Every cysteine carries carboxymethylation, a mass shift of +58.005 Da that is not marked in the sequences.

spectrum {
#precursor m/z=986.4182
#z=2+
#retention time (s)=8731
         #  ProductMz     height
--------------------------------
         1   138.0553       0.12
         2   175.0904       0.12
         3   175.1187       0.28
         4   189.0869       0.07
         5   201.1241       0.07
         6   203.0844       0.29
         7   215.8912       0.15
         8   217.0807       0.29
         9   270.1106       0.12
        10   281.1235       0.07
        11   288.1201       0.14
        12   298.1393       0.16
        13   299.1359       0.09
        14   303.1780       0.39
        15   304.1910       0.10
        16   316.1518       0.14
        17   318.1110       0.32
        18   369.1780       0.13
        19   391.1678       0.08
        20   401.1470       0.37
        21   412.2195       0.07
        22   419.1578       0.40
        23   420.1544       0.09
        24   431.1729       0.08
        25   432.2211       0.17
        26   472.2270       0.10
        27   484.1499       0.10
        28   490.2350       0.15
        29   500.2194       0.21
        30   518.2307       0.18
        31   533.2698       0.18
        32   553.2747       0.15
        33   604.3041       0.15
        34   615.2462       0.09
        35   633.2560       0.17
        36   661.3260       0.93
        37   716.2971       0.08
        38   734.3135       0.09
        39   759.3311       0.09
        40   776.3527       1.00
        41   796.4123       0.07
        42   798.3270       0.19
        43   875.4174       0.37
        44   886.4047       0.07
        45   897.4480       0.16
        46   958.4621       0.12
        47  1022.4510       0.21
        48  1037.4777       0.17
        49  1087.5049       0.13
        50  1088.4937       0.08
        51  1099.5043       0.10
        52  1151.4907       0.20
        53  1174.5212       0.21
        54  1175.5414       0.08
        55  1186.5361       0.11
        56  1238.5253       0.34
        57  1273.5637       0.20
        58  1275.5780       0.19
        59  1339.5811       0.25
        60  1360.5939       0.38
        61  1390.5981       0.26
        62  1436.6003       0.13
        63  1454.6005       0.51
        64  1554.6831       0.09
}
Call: MADTVDTSEM[Oxidation]VN[Deamidated]GATEQR (prob. 99%)
Mods: oxidation on M10 and deamidation on N12 | Calculated mass: 1970.8197 Da | Intensity explained: 74% | Backbone bonds with an ion: 16 of 17 | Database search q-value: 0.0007 | Protein: Spectrin beta chain (SPTBN1, U3CSG0) | Precursor neutral mass: 1970.822 Da
Matched peaks:
a2	175.0904
y1	175.1187
int(TS)	189.0869
int(TV)	201.1241
b2	203.0844
int(DT)	217.0807
int(ADT-H2O)	270.1106
int(ADT)	288.1201
int(DTV-H2O)	298.1393
y2	303.1780
int(DTV)	316.1518
b3	318.1110
b4-H2O	401.1470
b4	419.1578
y3	432.2211
a5	490.2350
b5-H2O	500.2194
b5	518.2307
y4	533.2698
y5	604.3041
b6-H2O	615.2462
b6	633.2560
y6	661.3260
b7-H2O	716.2971
b7	734.3135
y7-NH3	759.3311
y7	776.3527
y8	875.4174
y9-CH4SO	958.4621
y9	1022.4510
y10-CH4SO	1087.5049
y10	1151.4907
y11	1238.5253
y12-CH4SO	1275.5780
y12	1339.5811
y13-CH4SO	1390.5981
y13-H2O	1436.6003
y13	1454.6005

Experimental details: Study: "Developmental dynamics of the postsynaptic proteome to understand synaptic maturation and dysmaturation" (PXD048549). Species listed for the study: Callithrix jacchus and Mus musculus. Recorded for this sample: health: normal; time: adult; extract: postsynaptic density fraction. Protein cleavage by trypsin. Instrument = Q Exactive HF-X; fragmentation = HCD.